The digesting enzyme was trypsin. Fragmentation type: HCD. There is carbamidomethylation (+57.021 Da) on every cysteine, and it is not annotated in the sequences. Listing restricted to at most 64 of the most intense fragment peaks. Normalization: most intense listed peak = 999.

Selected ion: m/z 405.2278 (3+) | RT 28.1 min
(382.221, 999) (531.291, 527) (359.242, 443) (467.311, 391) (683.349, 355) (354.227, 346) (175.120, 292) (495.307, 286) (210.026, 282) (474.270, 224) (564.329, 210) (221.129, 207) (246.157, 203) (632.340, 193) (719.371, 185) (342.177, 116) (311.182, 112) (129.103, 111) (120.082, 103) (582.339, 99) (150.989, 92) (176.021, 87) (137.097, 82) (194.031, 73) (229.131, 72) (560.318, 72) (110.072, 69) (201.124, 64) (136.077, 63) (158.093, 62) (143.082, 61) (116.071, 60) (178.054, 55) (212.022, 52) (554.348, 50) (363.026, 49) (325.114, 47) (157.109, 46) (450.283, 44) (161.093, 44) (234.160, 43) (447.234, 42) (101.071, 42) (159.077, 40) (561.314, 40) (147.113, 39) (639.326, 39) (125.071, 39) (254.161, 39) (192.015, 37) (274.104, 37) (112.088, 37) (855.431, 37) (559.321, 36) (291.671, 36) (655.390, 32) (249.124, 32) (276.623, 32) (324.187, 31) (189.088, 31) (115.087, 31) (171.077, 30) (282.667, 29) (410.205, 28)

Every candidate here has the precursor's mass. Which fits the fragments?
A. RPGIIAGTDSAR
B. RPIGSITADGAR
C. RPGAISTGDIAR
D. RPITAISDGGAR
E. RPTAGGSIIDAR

(C)
Tally of matched b and y ions: 4 for A, 3 for B, 14 for C, 3 for D and 4 for E.

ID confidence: firm
Peak labels: 112.088 [imm(R-NH3)]; 157.109 [y1-H2O]; 158.093 [y1-NH3]; 159.077 [int TG]; 161.093 [int ST-CO]; 171.077 [int ST-H2O]; 175.120 [y1]; 189.088 [int ST]; 201.124 [int IS]; 229.131 [y2-NH3]; 246.157 [y2]; 254.161 [b2]; 274.104 [int TGD]; 282.667 [b6-H2O++]; 291.671 [b6++]; 311.182 [b3]; 354.227 [a4]; 359.242 [y3]; 382.221 [b4]; 467.311 [a5]; 474.270 [y4]; 495.307 [b5]; 531.291 [y5]; 554.348 [a6]; 564.329 [b6-H2O]; 582.339 [b6]; 632.340 [y6]; 719.371 [y7]; 855.431 [b9]